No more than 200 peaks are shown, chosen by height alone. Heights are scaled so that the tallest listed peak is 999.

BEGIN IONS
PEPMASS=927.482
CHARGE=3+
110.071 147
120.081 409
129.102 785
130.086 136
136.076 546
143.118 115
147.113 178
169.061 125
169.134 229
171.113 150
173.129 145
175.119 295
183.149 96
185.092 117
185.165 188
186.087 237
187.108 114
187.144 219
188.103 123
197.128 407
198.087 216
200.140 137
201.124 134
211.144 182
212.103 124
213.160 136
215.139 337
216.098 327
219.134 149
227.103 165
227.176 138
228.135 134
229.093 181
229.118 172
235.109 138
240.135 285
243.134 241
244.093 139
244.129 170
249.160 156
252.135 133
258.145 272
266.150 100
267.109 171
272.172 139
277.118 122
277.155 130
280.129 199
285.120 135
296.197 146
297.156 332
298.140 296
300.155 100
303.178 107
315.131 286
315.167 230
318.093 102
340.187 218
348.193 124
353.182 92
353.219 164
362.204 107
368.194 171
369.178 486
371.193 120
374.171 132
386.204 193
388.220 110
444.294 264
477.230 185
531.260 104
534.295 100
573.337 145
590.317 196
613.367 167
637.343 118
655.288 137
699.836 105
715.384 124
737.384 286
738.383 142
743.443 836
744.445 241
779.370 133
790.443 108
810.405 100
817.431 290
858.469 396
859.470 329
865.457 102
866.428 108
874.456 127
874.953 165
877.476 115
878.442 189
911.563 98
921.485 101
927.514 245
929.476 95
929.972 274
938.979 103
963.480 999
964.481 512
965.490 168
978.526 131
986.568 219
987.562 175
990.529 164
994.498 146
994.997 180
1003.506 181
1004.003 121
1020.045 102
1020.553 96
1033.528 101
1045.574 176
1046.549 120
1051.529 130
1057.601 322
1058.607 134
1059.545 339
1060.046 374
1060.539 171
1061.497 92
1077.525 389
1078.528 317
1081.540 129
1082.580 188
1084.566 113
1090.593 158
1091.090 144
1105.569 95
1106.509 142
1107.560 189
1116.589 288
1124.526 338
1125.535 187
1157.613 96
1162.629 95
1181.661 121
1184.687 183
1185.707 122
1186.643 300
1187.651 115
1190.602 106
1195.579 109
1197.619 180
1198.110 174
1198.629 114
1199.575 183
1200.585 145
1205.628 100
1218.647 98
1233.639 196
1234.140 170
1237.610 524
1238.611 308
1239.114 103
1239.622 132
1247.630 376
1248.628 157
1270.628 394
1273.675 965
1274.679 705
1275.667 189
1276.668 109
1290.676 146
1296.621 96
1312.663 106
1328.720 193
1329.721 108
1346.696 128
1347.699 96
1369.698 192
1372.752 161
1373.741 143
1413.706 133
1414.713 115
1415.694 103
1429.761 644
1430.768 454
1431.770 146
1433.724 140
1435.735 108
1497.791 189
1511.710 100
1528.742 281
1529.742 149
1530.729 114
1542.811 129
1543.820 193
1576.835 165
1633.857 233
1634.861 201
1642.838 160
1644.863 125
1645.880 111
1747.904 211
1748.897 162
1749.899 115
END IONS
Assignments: [(175.119, "y1"), (444.294, "y4"), (573.337, "y5"), (743.443, "y7"), (858.469, "y8"), (986.568, "y9"), (1057.601, "y10"), (1186.643, "y11"), (1273.675, "y12"), (637.343, "y12++"), (1372.752, "y13"), (1429.761, "y14"), (715.384, "y14++"), (1576.835, "y15"), (1633.857, "y16"), (817.431, "y16++"), (1747.904, "y17"), (874.456, "y17++"), (1059.545, "y20++"), (1197.619, "y22++"), (216.098, "b2"), (315.167, "b3"), (386.204, "b4"), (929.476, "y18-H2O++"), (929.972, "y18-NH3++"), (994.498, "y19-NH3++"), (198.087, "b2-H2O"), (297.156, "b3-H2O"), (298.140, "b3-NH3"), (368.194, "b4-H2O"), (369.178, "b4-NH3"), (531.260, "b5-H2O"), (1237.610, "b24-H2O++"), (188.103, "a2"), (143.118, "int(VA-CO)"), (171.113, "int(VA)"), (185.165, "int(VL-CO)"), (187.108, "int(SV)"), (200.140, "int(AK)"), (213.160, "int(VL)"), (215.139, "int(LE-CO)"), (227.176, "int(IL)"), (235.109, "int(AY)"), (240.135, "int(SVA-H2O)"), (243.134, "int(LE)"), (244.129, "int(KD)"), (249.160, "int(YI-CO)"), (258.145, "int(SVA)"), (277.155, "int(YI)"), (300.155, "int(GLE)"), (348.193, "int(AYI)"), (353.182, "int(LEQ-H2O)"), (371.193, "int(LEQ)"), (120.081, "imm F"), (136.076, "imm Y"), (744.445, "y7 iso1"), (859.470, "y8 iso1"), (874.953, "y17++ iso1"), (987.562, "y9 iso1"), (994.997, "y19-NH3++ iso1"), (1058.607, "y10 iso1"), (1060.046, "y20++ iso1"), (1060.539, "y20++ iso2"), (1187.651, "y11 iso1"), (1198.110, "y22++ iso1"), (1198.629, "y22++ iso2"), (1274.679, "y12 iso1"), (1275.667, "y12 iso2"), (1276.668, "y12 iso3"), (1373.741, "y13 iso1"), (1430.768, "y14 iso1"), (1431.770, "y14 iso2"), (1634.861, "y16 iso1"), (1748.897, "y17 iso1"), (1749.899, "y17 iso2")]
Peptide: QSVAYILEQNGFGVSEAKDGLEGVLR at M+1
Certainty: 70%
Lower-ranked matches: QSVAYILEQN[Deamidated]GFGVSEAKDGLEGVLR 20%
The extra dalton could be deamidation or an isotope peak.

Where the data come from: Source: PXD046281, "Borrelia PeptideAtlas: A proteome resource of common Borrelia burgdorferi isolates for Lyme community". The sample was obtained from Borreliella burgdorferi. Sample details: run type: fraction series; strain: B31-5A4; extract: total proteome, high pH reversed-phase fractionation; fraction: fraction 5.